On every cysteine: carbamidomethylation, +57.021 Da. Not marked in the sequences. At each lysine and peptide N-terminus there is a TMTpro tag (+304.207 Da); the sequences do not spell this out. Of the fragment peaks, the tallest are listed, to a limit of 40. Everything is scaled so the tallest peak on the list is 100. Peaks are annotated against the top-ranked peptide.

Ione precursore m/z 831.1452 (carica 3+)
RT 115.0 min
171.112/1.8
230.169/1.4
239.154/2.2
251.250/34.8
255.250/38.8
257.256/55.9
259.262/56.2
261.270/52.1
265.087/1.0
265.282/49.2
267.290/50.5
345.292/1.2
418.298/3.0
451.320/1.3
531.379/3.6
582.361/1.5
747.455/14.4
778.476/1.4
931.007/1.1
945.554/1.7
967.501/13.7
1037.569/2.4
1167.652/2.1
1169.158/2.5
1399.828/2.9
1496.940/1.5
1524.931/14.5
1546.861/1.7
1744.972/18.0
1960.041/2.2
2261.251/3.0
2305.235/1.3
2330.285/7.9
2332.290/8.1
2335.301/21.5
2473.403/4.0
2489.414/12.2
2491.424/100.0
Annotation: 451.320 [y1]; 582.361 [y2]; 967.501 [y5]; 1546.861 [y7]; 1744.972 [y9]; 1037.569 [y12^2]; 418.298 [b1]; 531.379 [b2]; 747.455 [b4]; 945.554 [b6]; 1524.931 [b8]; 1496.940 [a8]; 2491.424 [p]
Leading candidate: LITDPTFKPCQMK
Confidence in the match: good, 90%
Calculated mass: 2490.4160 Da; Mass error: -0.9 ppm; Taxon: Cricetulus griseus; Precursor neutral mass: 2490.414 Da; Stretches of unproven order: T3-D4, P5-T6, F7-K8, P9-Q11

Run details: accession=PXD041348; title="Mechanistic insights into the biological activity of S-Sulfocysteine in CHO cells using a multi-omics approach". Species sampled: Cricetulus griseus. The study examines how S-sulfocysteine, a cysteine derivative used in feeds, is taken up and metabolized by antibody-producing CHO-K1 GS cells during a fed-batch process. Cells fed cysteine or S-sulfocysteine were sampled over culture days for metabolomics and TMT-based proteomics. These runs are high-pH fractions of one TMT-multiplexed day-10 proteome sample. Sample conditions: run type: fraction series; strain: CHO-K1 GS; material: cells; extract: tryptic peptides, high pH reversed-phase fraction; fraction: fraction 4. enzyme=trypsin. Spectra were acquired on timsTOF Pro.